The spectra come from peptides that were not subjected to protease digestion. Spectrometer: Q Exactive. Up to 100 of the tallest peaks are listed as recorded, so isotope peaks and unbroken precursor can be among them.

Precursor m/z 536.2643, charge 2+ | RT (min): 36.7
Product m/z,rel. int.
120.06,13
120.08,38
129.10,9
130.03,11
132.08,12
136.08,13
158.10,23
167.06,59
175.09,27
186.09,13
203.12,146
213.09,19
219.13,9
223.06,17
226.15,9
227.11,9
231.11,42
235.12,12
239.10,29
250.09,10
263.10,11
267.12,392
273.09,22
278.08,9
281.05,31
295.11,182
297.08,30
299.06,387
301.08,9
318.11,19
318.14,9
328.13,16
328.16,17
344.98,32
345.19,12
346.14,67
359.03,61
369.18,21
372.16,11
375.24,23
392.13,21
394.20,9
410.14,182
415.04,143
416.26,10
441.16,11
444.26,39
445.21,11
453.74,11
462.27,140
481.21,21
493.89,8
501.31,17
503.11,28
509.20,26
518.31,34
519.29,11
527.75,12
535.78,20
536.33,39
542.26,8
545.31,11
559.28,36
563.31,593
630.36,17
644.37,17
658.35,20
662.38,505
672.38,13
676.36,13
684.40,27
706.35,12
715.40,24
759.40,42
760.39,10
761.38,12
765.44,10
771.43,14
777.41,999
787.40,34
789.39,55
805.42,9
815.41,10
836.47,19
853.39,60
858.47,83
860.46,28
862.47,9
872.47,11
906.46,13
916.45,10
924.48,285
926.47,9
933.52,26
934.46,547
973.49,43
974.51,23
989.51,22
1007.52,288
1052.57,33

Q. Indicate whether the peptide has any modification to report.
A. Yes, the peptide has oxidation on M1.

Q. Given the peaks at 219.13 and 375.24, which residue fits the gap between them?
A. The observed gap, 156.11, agrees with the residue mass of arginine (R), 156.10.

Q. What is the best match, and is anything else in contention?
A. {"M[Oxidation]FDVTSRVT": "confident, 99%"}

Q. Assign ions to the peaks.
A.
120.06  y1
120.08  imm F
219.13  y2
231.11  b2-CH4SO
263.10  internal FD
267.12  a2
295.11  b2
345.19  internal TSR
346.14  b3-CH4SO
375.24  y3
392.13  b3-H2O
410.14  b3
444.26  y4-H2O
445.21  b4-CH4SO
453.74  y8-H2O^2
462.27  y4
481.21  a4
509.20  b4
527.75  prec-NH3^2
545.31  y5-H2O
563.31  y5
644.37  y6-H2O
662.38  y6
759.40  y7-H2O
777.41  y7
789.39  b7-CH4SO
853.39  b7
924.48  y8

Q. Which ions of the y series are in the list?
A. y1, y2, y3, y4, y5, y6, y7 and y8.

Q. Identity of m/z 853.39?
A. The peak at m/z 853.39 belongs to b7, i.e. the first 7 residues (MFDVTSR), charge 1+.